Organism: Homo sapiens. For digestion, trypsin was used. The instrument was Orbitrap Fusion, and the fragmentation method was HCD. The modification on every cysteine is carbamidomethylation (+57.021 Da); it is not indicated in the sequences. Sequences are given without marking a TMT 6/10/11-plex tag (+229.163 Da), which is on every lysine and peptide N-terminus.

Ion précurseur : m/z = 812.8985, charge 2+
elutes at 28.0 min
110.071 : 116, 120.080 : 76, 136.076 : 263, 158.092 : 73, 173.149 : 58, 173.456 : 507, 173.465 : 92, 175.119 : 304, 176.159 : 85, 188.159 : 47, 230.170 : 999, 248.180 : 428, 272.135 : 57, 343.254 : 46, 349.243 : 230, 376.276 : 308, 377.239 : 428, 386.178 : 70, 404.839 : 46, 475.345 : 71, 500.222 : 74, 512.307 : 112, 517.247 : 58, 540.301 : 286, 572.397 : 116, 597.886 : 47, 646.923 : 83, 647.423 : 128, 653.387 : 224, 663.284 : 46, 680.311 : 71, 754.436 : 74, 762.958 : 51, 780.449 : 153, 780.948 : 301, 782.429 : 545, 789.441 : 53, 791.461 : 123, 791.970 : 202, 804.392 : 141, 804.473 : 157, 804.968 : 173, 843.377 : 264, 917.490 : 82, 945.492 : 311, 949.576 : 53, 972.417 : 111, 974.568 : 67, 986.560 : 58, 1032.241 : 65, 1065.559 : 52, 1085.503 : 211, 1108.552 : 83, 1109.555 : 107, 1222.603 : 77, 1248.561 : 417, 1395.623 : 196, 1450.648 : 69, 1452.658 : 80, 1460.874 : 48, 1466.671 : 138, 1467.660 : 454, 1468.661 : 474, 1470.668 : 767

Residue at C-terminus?
R, that is, arginine.

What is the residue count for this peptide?
Length: 10 residues.

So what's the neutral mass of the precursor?
A neutral mass of 1623.782 Da follows from (m/z − 1.00728) × 2.

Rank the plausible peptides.
FYLEYYNNNR (0.99)

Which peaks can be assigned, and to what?
175.119 is y1, 517.247 is y4, 680.311 is y5, 843.377 is y6, 972.417 is y7, 1085.503 is y8, 1248.561 is y9, 377.239 is b1, 540.301 is b2, 653.387 is b3, 782.429 is b4, 945.492 is b5, 1108.552 is b6, 1222.603 is b7, 158.092 is y1-NH3, 272.135 is y2-NH3, 386.178 is y3-NH3, 500.222 is y4-NH3, 663.284 is y5-NH3, 349.243 is a1, 512.307 is a2, 754.436 is a4, 804.392 is p-NH3^2, 120.080 is F immonium, 136.076 is Y immonium, 230.170 is intact tag, 1109.555 is b6 M+1

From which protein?
Sperm microtubule associated protein 2 (SPMAP2, Q9P2T0), residues 203 to 212.

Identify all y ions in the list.
y1, y4, y5, y6, y7, y8 and y9.